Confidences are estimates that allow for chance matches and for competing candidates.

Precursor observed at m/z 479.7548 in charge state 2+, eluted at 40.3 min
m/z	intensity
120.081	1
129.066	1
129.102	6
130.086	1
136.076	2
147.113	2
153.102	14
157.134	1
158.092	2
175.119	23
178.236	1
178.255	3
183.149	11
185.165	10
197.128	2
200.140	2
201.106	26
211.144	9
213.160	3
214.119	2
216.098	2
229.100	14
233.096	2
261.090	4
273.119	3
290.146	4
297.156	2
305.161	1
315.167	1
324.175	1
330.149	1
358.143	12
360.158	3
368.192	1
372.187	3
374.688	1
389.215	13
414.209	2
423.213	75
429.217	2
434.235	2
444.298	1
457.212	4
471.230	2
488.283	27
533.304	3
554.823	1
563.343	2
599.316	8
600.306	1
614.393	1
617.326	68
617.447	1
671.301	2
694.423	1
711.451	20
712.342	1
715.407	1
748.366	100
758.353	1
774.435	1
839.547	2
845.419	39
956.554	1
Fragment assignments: 748.366 (y_6) | 423.213 (y_7++) | 617.326 (y_5) | 845.419 (y_7) | 488.283 (y_4) | 201.106 (int. PM-CO) | 175.119 (y_1) | 229.100 (int. PM) | 389.215 (y_3) | 358.143 (int. PME) | 183.149 (a_2) | 211.144 (b_2) | 599.316 (y_5-H2O) | 457.212 (int. PMEV) | 261.090 (int. ME) | 290.146 (y_2) | 372.187 (y_3-NH3) | 360.158 (int. MEV) | 273.119 (y_2-NH3) | 471.230 (b_4) | 158.092 (y_1-NH3) | 414.209 (y_7-H2O++) | 233.096 (int. ME-CO) | 324.175 (b_3-H2O) | 374.688 (y_6++)
ID: LPMEVVDR (prob. 0.99)
Mods: none
Precursor mass error: -0.3 ppm
Cleavages seen: 7 of 7
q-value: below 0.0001
Neutral mass: 957.495 Da
Order not fixed by the main ion series: none
Further peaks fit a co-eluting peptide: AGIIKPGGIVVTASR, 3+, precursor 480.30. Ions: 129.066 (b_2) | 434.235 (y_4) | 533.304 (y_5) | 694.423 (b_8) | 956.554 (y_10)

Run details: The origin of the sample is Moorella thermoacetica ATCC 39073. Sample details: strain: ATCC 39073. Protein digestion was performed with trypsin. Which instrument and fragmentation? Orbitrap Fusion Lumos and HCD.